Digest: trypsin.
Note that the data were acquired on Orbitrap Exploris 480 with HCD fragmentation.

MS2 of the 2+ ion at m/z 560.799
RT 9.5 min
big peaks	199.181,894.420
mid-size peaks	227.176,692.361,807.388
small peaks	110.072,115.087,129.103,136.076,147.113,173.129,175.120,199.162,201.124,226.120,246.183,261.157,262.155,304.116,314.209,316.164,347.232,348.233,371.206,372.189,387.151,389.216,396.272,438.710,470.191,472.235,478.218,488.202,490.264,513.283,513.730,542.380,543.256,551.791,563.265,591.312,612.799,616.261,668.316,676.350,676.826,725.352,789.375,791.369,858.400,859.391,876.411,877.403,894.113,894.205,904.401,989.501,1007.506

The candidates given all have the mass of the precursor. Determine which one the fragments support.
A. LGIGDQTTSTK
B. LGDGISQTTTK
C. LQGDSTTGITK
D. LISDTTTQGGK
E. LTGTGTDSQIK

Best fit: D
The counts of b and y ions that match are 2 for A, 2 for B, 2 for C, 11 for D and 2 for E.

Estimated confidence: 99%
Labelled peaks: 147.11: y1+ +K, 261.16: y3+ +GG, 389.22: y4+ +Q, 490.26: y5+ +T, 591.31: y6+ +T, 692.36: y7+ +T, 807.39: y8+ +D, 894.42: y9+ +S, 1007.51: y10+ +I, 227.18: b2+ +LI, 314.21: b3+ +S, 129.10: y1-H2O+, 371.21: y4-H2O+, 372.19: y4-NH3+, 789.38: y8-H2O+, 876.41: y9-H2O+, 438.71: y9-H2O++, 989.50: y10-H2O+, 199.18: a2+, 551.79: parent-H2O++, 173.13: internal IS-CO, 201.12: internal IS, 304.12: internal SDT